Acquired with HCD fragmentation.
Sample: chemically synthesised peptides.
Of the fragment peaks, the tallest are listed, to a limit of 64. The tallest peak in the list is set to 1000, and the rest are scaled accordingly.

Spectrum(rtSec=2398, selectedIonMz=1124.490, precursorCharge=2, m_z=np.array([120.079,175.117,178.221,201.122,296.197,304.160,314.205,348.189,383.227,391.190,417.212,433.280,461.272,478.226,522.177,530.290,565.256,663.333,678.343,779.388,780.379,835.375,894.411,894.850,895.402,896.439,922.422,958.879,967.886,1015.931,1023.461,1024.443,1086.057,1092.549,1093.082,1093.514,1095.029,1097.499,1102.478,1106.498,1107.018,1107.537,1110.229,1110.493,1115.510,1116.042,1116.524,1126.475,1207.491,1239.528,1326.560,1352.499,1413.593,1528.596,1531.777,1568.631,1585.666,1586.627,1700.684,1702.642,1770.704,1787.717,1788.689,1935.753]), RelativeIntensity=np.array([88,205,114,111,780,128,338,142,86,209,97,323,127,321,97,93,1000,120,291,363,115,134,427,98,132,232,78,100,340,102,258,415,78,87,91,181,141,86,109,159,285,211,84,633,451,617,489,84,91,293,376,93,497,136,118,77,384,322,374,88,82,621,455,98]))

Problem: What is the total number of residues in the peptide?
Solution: A total of 21 residues.

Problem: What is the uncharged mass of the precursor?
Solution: The neutral mass is 2246.965 Da, from (m/z − 1.00728) × 2.

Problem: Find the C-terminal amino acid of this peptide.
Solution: The residue is arginine (R).

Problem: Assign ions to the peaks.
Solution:
- 175.117: y1
- 304.160: y2
- 391.190: y3
- 478.226: y4
- 565.256: y5
- 678.343: y6
- 779.388: y7
- 894.411: y8
- 1023.461: y9
- 1110.493: y10
- 1239.528: y11
- 1326.560: y12
- 1413.593: y13
- 1528.596: y14
- 1585.666: y15
- 1700.684: y16
- 1787.717: y17
- 967.886: y18^2
- 1024.443: y19^2
- 201.122: b2
- 314.205: b3
- 461.272: b4
- 663.333: b6
- 835.375: b8
- 922.422: b9
- 1568.631: y15-17
- 1770.704: y17-17
- 958.879: y18-18^2
- 1015.931: y19-17^2
- 296.197: b3-18
- 530.290: b5-18
- 1207.491: b12-18
- 433.280: a4
- 348.189: int(SLF)
- 120.079: Imm-F

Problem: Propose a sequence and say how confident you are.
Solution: {"LSLFSDGDSSESEDTLSSSER": 0.99}

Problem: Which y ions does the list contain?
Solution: y1, y2, y3, y4, y5, y6, y7, y8, y9, y10, y11, y12, y13, y14, y15, y16, y17, y18 and y19.